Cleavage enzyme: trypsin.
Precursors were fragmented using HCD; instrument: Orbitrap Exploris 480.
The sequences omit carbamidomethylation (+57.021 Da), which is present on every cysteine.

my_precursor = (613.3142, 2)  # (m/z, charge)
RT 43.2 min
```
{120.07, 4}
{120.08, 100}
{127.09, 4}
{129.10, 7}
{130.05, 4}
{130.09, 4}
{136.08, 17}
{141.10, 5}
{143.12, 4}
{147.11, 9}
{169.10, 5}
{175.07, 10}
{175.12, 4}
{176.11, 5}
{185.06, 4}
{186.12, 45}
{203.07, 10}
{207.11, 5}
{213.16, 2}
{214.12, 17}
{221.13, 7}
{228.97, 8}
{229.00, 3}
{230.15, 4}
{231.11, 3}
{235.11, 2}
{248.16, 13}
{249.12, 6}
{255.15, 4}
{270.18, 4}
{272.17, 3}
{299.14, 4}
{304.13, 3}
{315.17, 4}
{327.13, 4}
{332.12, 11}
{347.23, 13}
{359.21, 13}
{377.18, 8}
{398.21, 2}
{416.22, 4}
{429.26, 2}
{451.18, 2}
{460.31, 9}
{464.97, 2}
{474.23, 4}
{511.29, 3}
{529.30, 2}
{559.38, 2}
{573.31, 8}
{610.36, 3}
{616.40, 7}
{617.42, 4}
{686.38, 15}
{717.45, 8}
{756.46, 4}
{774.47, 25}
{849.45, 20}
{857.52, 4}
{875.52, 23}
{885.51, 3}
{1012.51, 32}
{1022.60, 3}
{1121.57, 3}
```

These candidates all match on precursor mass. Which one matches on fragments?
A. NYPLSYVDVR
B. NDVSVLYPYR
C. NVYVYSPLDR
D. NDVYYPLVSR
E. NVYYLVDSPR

It's E: NVYYLVDSPR. Matched b and y ion counts: 1 for A, 1 for B, 5 for C, 1 for D and 10 for E.

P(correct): 99%
Fragment matches:
  136.08 immonium Y
  175.12 y1
  186.12 a2
  214.12 b2
  255.15 y2-NH3
  272.17 y2
  359.21 y3
  377.18 b3
  474.23 y4
  573.31 y5
  686.38 y6
  849.45 y7
  1012.51 y8